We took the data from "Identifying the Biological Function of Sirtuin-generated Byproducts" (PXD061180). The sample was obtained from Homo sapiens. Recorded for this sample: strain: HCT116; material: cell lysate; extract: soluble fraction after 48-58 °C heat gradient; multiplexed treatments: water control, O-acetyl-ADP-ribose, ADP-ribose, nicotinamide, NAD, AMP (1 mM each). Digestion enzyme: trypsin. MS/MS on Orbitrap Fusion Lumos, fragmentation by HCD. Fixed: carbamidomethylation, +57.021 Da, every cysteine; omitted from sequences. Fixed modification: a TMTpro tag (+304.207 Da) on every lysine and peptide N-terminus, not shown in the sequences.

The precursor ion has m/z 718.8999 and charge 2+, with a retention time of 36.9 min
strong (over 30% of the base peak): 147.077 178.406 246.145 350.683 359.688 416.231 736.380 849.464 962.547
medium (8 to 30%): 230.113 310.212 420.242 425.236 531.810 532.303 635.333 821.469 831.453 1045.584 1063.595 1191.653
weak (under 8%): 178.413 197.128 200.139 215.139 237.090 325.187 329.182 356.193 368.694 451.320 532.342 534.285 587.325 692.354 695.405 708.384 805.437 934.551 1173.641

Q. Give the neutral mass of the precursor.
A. The m/z less the proton mass (1.00728), all multiplied by 2, is 1435.785 Da.

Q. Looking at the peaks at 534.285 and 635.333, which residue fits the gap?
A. Gap of 101.048 observed, consistent with residue mass 101.048 for threonine (T).

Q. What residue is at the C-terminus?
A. Glutamine [Q].

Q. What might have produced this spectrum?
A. DNTTLLTQVQ
Confidence: high

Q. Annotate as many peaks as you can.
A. y1+ (147.077) | int(TL-H2O) (197.128) | int(TL) (215.139) | int(TQ) (230.113) | y2+ (246.145) | int(TQV) (329.182) | y3-H2O+ (356.193) | b1+ (420.242) | b2+ (534.285) | b3+ (635.333) | a4+ (708.384) | b4+ (736.380) | a5+ (821.469) | b5-H2O+ (831.453) | b5+ (849.464) | a6+ (934.551) | b6+ (962.547) | b7-H2O+ (1045.584) | b7+ (1063.595) | b8-H2O+ (1173.641) | b8+ (1191.653)